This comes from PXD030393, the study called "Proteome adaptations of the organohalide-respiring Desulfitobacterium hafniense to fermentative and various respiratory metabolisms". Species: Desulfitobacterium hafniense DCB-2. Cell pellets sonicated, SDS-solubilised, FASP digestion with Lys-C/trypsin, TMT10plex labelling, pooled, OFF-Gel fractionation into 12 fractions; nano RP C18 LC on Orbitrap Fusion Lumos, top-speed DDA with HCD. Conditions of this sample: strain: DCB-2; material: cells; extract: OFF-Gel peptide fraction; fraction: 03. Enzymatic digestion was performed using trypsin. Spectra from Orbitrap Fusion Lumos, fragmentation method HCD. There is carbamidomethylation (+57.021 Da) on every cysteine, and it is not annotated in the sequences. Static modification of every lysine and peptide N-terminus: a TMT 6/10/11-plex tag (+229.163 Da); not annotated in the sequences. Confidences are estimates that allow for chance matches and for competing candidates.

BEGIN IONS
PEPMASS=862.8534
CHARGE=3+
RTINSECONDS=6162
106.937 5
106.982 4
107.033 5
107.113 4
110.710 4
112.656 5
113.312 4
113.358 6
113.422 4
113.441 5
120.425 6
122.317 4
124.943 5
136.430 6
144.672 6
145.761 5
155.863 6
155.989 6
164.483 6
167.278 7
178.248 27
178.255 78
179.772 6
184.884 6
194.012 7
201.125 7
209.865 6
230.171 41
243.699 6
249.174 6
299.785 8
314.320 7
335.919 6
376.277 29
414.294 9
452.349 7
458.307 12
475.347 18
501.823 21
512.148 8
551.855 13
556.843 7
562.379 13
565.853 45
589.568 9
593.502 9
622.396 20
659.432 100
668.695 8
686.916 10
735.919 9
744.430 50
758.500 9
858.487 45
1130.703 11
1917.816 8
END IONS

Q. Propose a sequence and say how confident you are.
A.
#1 KTNLSQLEDIDLVPSVK (0.99)

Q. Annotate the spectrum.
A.
int. LS 201.125
tag ion 230.171
y1+ 376.277
b4++ 458.307
y2+ 475.347
b5++ 501.823
b6-H2O++ 556.843
y3+ 562.379
b6++ 565.853
b7++ 622.396
y4+ 659.432
b8++ 686.916
b9-NH3++ 735.919
b9++ 744.430
y5+ 758.500
b11++ 858.487
b6+ 1130.703

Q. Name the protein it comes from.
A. Ferredoxin (Dhaf_3310, B8G2H8), residues 99 to 115.

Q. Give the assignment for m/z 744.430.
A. m/z 744.430: b9++, the first 9 residues (KTNLSQLED), charge 2+.

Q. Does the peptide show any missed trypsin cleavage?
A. 1, C-terminal to K1.

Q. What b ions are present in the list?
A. b4, b5, b6, b7, b8, b9 and b11.